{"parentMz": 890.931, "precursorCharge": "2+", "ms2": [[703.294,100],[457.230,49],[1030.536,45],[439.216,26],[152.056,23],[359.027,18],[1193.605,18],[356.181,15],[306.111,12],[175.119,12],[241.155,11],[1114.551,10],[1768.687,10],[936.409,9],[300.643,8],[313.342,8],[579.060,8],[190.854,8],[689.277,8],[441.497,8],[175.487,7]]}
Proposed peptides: {"[+27.9949]-IVDTMYNATNNELVR": "90%"}
Calculated mass: 1779.8461 Da; Explained intensity: 45%; Bond coverage: 7 of 14; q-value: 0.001; Protein: Small ribosomal subunit protein eS8 (rps-8, P48156); Residues: 78-92; Species: Caenorhabditis elegans; Precursor neutral mass: 1779.847 Da; Residues the ladder does not order: I1-V2, N7-A8, T9-V14
Ion assignments: 175.119: y1; 241.155: b2; 356.181: b3; 439.216: b4-H2O; 457.230: b4; 936.409: b8; 1030.536: y9; 1193.605: y10

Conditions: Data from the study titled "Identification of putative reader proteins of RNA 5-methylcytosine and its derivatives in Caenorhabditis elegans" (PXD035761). Organism: Caenorhabditis elegans. Protease for the digest: trypsin. Spectra were acquired on Q Exactive. The peak lists were processed by MaxQuant, which moves fragments of known charge to their 1+ m/z.